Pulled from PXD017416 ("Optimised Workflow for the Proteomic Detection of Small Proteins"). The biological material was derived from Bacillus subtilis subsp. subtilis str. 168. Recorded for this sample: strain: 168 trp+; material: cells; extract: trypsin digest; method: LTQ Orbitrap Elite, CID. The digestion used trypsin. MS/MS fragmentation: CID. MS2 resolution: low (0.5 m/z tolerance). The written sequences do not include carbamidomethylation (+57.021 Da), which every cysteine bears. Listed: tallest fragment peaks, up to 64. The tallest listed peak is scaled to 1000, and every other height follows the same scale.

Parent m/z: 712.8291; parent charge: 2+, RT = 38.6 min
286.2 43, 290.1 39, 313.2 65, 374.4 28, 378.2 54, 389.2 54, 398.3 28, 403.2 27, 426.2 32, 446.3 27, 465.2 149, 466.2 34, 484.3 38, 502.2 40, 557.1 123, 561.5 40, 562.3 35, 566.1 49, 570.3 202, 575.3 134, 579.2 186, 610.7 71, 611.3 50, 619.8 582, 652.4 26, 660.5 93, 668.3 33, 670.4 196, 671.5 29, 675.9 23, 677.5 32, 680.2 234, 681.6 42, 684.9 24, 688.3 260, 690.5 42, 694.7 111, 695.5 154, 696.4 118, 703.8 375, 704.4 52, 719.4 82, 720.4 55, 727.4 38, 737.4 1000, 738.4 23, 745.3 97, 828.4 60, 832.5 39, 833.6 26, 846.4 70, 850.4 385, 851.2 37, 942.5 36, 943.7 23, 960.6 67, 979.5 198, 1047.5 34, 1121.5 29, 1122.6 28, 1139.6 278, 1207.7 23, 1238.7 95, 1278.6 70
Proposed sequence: SVVCEIGTNSCAK
Est. probability: 0.99
Error: +0.1 ppm
Share of listed intensity explained: 80%
Backbone bonds with an ion: 11 of 12
Source protein: SPbeta prophage-derived disulfide bond formation protein B (bdbB, P68571)
Taxon: Bacillus subtilis
Observed mass: 1423.644 Da
Assignments: 286.2 -> b3, 378.2 -> y3, 446.3 -> b4, 465.2 -> y4, 466.2 -> y4 iso1, 557.1 -> b5-H2O, 570.3 -> y10++, 575.3 -> b5, 579.2 -> y5, 619.8 -> y11++, 660.5 -> y12-H2O++ or a6, 670.4 -> b6-H2O, 671.5 -> b6-H2O iso1, 680.2 -> y6, 688.3 -> b6, 703.8 -> p-H2O++, 719.4 -> y7-H2O, 727.4 -> b7-H2O, 737.4 -> y7, 738.4 -> y7 iso1, 745.3 -> b7, 828.4 -> b8-H2O, 832.5 -> y8-H2O, 833.6 -> y8-H2O iso1, 846.4 -> b8, 850.4 -> y8, 942.5 -> b9-H2O, 943.7 -> b9-H2O iso1, 960.6 -> b9, 979.5 -> y9, 1047.5 -> b10, 1121.5 -> y10-H2O, 1139.6 -> y10, 1207.7 -> b11, 1238.7 -> y11, 1278.6 -> b12